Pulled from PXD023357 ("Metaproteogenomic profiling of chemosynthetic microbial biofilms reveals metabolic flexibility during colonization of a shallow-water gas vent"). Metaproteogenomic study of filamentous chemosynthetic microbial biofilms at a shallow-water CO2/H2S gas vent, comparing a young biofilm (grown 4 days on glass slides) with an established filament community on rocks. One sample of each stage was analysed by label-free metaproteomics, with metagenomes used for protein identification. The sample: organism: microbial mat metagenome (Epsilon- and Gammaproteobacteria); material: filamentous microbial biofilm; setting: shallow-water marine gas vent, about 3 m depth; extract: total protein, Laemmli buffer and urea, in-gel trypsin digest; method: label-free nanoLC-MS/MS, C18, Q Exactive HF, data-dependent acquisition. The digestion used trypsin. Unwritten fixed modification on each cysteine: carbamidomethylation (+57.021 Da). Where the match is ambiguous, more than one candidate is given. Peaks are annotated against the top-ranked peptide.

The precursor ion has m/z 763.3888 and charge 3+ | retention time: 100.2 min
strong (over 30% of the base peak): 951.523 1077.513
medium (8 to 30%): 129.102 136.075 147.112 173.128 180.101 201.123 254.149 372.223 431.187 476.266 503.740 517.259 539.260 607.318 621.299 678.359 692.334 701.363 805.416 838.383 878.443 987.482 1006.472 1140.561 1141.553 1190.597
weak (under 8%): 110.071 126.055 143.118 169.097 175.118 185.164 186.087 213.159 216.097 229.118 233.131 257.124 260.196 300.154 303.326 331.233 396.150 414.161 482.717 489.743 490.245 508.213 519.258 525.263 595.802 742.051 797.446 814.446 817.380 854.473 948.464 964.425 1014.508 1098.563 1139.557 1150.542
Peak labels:
* 147.112 = y(1)
* 260.196 = y(2)
* 331.233 = y(3)
* 797.446 = y(7)
* 854.473 = y(8)
* 951.523 = y(9)
* 476.266 = y(9)²⁺
* 1098.563 = y(10)
* 229.118 = b(2)
* 300.154 = b(3)
* 607.318 = b(6)
* 678.359 = b(7)
* 838.383 = b(8)
* 1006.472 = b(10)
* 503.740 = b(10)²⁺
* 1077.513 = b(11)
* 539.260 = b(11)²⁺
* 1190.597 = b(12)
* 595.802 = b(12)²⁺
* 129.102 = y(1)-H2O
* 201.123 = a(2)
* 742.051 = precursor-CH4SO³⁺
* 169.097 = PA internal
* 508.213 = PGSEH internal
* 621.299 = PGSEHL internal
* 110.071 = imm H
Candidate peptides:
* IN[+0.9840]AVAHACPAALM[+15.9949]PGSEHLALK | near certain
Modifications: deamidation on N2 and oxidation on M13
Calculated mass: 2287.1453 Da
Precursor error: -0.3 ppm
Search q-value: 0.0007
Measured neutral mass: 2287.145 Da
Residues the ladder does not order: I1-N2, V4-H6, P9-A10, S16-L19